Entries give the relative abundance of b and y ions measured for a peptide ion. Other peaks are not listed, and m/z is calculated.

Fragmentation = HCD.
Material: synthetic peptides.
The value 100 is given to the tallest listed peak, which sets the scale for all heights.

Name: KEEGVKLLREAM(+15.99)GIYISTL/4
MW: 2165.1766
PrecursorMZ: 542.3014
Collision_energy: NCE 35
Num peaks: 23
132.102 57 y1
233.150 40 y2
258.145 3 b2
320.182 3 y3
387.187 4 b3
392.732 3 b7²⁺
467.590 2 b12³⁺
486.598 13 b13³⁺
524.292 14 b14³⁺
541.976 2 y14³⁺
543.277 7 b5
578.647 4 b15³⁺
596.329 2 y5
616.341 2 b16³⁺
627.364 4 b11²⁺
645.352 2 b17³⁺
671.372 6 b6
700.882 7 b12²⁺
729.393 47 b13²⁺
784.456 2 b7
785.935 100 b14²⁺
867.466 67 b15²⁺
924.008 3 b16²⁺

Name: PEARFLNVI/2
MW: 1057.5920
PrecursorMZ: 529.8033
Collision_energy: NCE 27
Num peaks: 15
132.102 15 y1
227.103 7 b2
231.170 11 y2
345.213 1 y3
357.700 5 b6²⁺
414.722 100 b7²⁺
454.241 3 b4
464.256 36 b8²⁺
601.309 2 b5
714.393 13 b6
761.467 1 y6
828.436 80 b7
832.504 14 y7
927.505 26 b8
961.547 13 y8

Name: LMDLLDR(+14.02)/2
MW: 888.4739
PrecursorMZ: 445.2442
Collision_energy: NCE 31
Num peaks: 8
189.135 25 y1
245.132 7 b2
304.162 5 y2
360.159 11 b3
417.246 16 y3
530.330 30 y4
645.357 100 y5
776.397 36 y6

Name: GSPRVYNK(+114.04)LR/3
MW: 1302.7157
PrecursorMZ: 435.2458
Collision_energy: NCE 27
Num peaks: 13
145.061 10 b2
175.119 4 y1
288.203 9 y2
497.283 2 b5
530.341 4 y3
531.812 2 y7²⁺
580.338 100 y8²⁺
623.854 3 y9²⁺
644.384 6 y4
660.346 2 b6
774.389 1 b7
807.447 1 y5
906.516 1 y6

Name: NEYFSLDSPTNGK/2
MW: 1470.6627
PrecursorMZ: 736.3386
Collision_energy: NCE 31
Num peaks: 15
147.113 3 y1
204.134 7 y2
244.093 100 b2
318.177 13 y3
407.156 90 b3
419.225 5 y4
516.278 65 y5
554.225 4 b4
603.310 59 y6
718.337 47 y7
754.341 1 b6
831.421 30 y8
918.453 87 y9
1065.521 67 y10
1228.584 41 y11

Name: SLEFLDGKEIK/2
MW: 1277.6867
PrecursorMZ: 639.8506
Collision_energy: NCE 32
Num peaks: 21
147.113 30 y1
201.123 100 b2
260.197 17 y2
330.166 55 b3
389.239 9 y3
401.737 3 y7²⁺
475.271 12 y8²⁺
477.234 13 b4
517.334 5 y4
539.793 21 y9²⁺
574.356 39 y5
590.318 4 b5
596.335 9 y10²⁺
689.383 62 y6
705.345 2 b6
802.467 53 y7
890.462 2 b8
949.535 65 y8
1019.504 15 b9
1078.578 49 y9
1132.589 6 b10

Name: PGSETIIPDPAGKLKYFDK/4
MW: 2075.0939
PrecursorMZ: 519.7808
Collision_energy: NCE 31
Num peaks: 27
147.113 13 y1
155.081 5 b2
242.114 3 b3
262.140 4 y2
371.156 15 b4
389.557 4 y10³⁺
409.208 2 y3
460.250 22 y12³⁺
472.204 18 b5
497.945 1 y13³⁺
499.787 2 y8²⁺
535.306 5 y9²⁺
572.271 4 y4
583.832 100 y10²⁺
585.288 35 b6
605.661 3 b17³⁺
612.336 3 y16³⁺
641.346 13 y11²⁺
689.872 67 y12²⁺
698.372 4 b7
700.366 4 y5
746.414 5 y13²⁺
813.451 3 y6
941.545 1 y7
998.567 4 y8
1069.604 2 y9
1166.657 6 y10

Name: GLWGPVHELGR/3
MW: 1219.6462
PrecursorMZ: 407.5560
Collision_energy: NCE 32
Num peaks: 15
171.113 15 b2
175.119 13 y1
232.140 11 y2
306.167 85 y5²⁺
345.224 35 y3
355.701 8 y6²⁺
357.192 1 b3
404.227 40 y7²⁺
432.738 90 y8²⁺
474.267 62 y4
525.778 11 y9²⁺
611.326 100 y5
710.394 30 y6
807.447 19 y7
864.469 25 y8

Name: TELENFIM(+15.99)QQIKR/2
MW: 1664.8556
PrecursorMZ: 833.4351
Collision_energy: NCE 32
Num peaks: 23
175.119 34 y1
231.098 100 b2
303.214 18 y2
344.182 25 b3
416.298 12 y3
466.771 4 y7²⁺
473.224 11 b4
540.305 5 y8²⁺
544.357 12 y4
587.267 6 b5
597.327 15 y9²⁺
661.848 13 y10²⁺
672.415 22 y5
718.390 24 y11²⁺
734.336 12 b6
782.911 5 y12²⁺
819.451 36 y6
847.420 3 b7
932.535 27 y7
1079.603 18 y8
1193.646 25 y9
1322.688 12 y10
1435.773 5 y11

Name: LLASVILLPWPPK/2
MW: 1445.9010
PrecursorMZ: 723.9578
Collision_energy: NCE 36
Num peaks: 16
147.113 3 y1
227.175 33 b2
244.166 13 y2
298.213 7 b3
341.218 100 y3
385.245 3 b4
484.313 8 b5
527.298 4 y4
597.397 3 b6
624.350 23 y5
737.434 11 y6
850.519 10 y7
963.603 15 y8
1062.671 3 y9
1149.703 6 y10
1220.740 8 y11